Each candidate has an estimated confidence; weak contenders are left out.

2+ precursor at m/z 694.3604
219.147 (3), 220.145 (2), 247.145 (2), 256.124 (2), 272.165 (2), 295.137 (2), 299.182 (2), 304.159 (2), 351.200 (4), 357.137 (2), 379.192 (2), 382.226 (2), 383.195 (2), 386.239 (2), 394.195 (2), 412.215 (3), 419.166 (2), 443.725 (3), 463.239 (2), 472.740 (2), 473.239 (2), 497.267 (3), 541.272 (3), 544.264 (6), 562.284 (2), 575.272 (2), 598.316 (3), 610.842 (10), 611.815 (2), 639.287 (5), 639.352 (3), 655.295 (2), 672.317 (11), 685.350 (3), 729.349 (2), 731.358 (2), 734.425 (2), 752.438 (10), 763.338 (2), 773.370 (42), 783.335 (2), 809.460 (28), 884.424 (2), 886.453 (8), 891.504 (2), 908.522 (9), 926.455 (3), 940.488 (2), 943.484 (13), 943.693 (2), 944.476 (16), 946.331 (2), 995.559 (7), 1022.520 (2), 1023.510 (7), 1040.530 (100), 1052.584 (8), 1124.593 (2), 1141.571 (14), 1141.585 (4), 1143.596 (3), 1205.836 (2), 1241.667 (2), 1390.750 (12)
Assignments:
219.147	a2
247.145	b2
443.725	y7++
463.239	y8-H2O++
497.267	internal-PGLTQ
544.264	y4
562.284	y10-H2O++
598.316	internal-PGLTQT
611.815	y11-H2O++
655.295	y5-NH3
672.317	y5
685.350	prec-H2O++
773.370	y6
886.453	y7
926.455	y8-NH3
943.484	y8
1022.520	y9-H2O
1023.510	y9-NH3
1040.530	y9
1141.585	y10
Interpretation: FVTPGLTQTMHR, probability 0.99
PTMs: none
Monoisotopic mass: 1386.7078 Da
Precursor error: -1.1 ppm
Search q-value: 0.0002
Neutral mass: 1386.706 Da
Order not fixed by the main ion series: F1-V2, T9-R12

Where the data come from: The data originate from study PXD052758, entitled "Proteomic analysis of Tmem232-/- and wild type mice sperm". The biological material was derived from Mus musculus. Sample conditions: material: sperm from caudal epididymis; time: 8 weeks old; multiplexed genotypes: Tmem232 knockout and wild type. Proteins were subjected to digestion with trypsin. Data acquired on timsTOF Pro. Charge deconvolution was applied to those fragments whose charge was readable.